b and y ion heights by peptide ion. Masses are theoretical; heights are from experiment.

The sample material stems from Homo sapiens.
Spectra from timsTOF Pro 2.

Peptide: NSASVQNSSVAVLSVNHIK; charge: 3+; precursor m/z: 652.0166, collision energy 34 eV
202.082 [11] "b(2)"
273.119 [23] "b(3)"
349.203 [20] "y(6)^2"
360.151 [23] "b(4)"
397.256 [9] "y(3)"
459.220 [16] "b(5)"
511.299 [16] "y(4)"
587.278 [11] "b(6)"
610.367 [14] "y(5)"
627.364 [17] "y(12)^2"
684.386 [4] "y(13)^2"
697.399 [100] "y(6)"
701.321 [18] "b(7)"
748.415 [24] "y(14)^2"
788.353 [8] "b(8)"
797.949 [35] "y(15)^2"
810.483 [45] "y(7)"
875.385 [10] "b(9)"
876.984 [15] "y(17)^2"
909.552 [13] "y(8)"
980.589 [16] "y(9)"
1079.657 [4] "y(10)"
1166.689 [4] "y(11)"

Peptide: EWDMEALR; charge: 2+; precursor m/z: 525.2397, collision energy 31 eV
288.203 [11] "y(2)"
316.129 [6] "b(2)"
359.240 [100] "y(3)"
431.156 [3] "b(3)"
488.283 [42] "y(4)"
619.323 [84] "y(5)"
691.239 [5] "b(5)"
734.350 [57] "y(6)"
920.429 [18] "y(7)"

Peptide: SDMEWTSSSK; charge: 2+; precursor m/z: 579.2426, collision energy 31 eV
234.145 [20] "y(2)"
321.177 [41] "y(3)"
334.107 [43] "b(3)"
408.209 [99] "y(4)"
463.149 [43] "b(4)"
509.257 [100] "y(5)"
649.229 [36] "b(5)"
695.336 [93] "y(6)"
824.378 [79] "y(7)"
955.419 [45] "y(8)"
1070.446 [8] "y(9)"